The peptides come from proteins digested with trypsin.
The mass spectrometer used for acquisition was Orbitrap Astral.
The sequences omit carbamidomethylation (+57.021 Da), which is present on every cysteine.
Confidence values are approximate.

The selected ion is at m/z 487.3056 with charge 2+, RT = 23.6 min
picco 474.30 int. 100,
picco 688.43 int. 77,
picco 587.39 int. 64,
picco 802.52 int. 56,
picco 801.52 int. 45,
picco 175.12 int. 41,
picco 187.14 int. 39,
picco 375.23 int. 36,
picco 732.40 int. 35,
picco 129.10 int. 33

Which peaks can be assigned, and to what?
ion	m/z
y1	175.12
y3	375.23
y4	474.30
y5	587.39
y6	688.43
y7	801.52

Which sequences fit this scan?
#1 ATLTLVVTR: 0.99

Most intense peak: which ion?
The ion y4 gives the peak at m/z 474.30; it corresponds to the last 4 residues (VVTR), charge 1+.

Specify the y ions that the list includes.
y1, y3, y4, y5, y6 and y7.